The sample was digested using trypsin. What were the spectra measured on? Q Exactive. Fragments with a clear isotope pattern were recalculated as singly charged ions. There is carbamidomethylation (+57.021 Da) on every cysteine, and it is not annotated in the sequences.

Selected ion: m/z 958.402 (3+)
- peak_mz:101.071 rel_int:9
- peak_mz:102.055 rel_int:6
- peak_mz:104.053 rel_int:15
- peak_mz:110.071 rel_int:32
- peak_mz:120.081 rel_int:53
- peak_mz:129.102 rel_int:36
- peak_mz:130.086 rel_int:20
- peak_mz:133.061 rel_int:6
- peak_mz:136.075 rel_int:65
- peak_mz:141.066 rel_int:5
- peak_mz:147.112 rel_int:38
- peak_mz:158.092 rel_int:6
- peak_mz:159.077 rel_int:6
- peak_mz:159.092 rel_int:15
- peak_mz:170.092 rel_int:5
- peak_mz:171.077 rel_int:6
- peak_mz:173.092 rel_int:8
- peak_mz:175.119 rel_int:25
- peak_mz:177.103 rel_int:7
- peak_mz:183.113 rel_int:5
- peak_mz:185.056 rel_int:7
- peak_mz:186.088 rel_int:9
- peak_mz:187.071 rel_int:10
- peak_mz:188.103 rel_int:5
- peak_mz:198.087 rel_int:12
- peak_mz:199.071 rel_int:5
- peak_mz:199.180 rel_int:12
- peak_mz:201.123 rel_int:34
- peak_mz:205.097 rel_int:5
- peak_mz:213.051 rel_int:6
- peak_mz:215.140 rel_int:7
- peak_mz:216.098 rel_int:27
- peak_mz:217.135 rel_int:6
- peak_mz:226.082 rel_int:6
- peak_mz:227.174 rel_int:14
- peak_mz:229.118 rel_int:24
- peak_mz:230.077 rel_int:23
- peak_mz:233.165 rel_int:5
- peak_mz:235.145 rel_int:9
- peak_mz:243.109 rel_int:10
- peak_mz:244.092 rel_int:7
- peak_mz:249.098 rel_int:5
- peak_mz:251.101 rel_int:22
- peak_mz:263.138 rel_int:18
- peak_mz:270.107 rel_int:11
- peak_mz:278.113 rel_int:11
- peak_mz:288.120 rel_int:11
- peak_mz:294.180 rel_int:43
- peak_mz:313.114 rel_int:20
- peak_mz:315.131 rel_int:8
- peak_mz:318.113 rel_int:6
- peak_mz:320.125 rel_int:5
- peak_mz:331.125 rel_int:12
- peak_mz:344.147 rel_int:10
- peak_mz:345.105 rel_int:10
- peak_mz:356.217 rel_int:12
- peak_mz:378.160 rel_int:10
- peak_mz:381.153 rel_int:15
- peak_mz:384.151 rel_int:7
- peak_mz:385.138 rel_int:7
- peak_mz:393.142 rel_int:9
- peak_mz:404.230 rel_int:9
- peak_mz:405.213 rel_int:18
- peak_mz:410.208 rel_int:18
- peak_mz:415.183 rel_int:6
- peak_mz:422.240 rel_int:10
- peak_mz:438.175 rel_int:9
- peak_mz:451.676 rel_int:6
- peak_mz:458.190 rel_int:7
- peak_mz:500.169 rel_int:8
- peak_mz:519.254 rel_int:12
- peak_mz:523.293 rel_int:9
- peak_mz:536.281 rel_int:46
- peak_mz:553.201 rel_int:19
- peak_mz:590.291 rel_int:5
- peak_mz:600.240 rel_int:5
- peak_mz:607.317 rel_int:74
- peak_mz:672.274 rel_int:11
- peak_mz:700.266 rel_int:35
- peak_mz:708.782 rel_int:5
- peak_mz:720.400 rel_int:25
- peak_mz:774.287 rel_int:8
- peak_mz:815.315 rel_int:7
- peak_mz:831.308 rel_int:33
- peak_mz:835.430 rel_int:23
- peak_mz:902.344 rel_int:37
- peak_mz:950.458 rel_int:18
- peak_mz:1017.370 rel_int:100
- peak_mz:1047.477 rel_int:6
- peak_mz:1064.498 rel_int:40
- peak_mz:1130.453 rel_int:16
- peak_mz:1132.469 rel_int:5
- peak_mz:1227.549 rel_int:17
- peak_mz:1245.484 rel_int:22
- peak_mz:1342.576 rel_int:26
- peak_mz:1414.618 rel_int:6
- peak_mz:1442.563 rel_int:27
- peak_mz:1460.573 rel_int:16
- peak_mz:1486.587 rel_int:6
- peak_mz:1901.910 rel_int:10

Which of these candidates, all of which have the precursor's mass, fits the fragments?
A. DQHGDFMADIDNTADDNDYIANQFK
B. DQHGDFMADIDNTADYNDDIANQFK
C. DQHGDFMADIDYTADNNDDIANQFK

B. Matches among the b and y ions: 20 for A, 22 for B and 20 for C.

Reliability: 99%
Fragment matches:
101.071 → immonium Q
104.053 → immonium M
110.071 → immonium H
120.081 → immonium F
129.102 → y1-H2O
130.086 → y1-NH3
136.075 → immonium Y
147.112 → y1
158.092 → internal AN-CO
159.077 → internal AD-CO
173.092 → internal TA
186.088 → internal AN
187.071 → internal AD
201.123 → internal DI-CO
216.098 → a2
226.082 → b2-H2O
229.118 → internal DI
230.077 → internal DN
243.109 → internal NQ
244.092 → b2
270.107 → internal TAD-H2O
278.113 → internal YN
288.120 → internal TAD
294.180 → y2
313.114 → internal DNT-H2O
318.113 → internal MAD
320.125 → internal GDF
331.125 → internal DNT
344.147 → internal DID
345.105 → internal NDD
381.153 → b3
393.142 → internal DYN
404.230 → y3-H2O
405.213 → y3-NH3
415.183 → internal ADID
422.240 → y3
438.175 → b4
451.676 → b8++
458.190 → internal DIDN
519.254 → y4-NH3
536.281 → y4
553.201 → b5
590.291 → y5-NH3
607.317 → y5
672.274 → a6
700.266 → b6
720.400 → y6
815.315 → b15-NH3++
831.308 → b7
835.430 → y7
902.344 → b8
950.458 → y8
1017.370 → b9
1047.477 → y9-NH3
1064.498 → y9
1130.453 → b10
1245.484 → b11
1342.576 → y11
1442.563 → b13-H2O
1460.573 → b13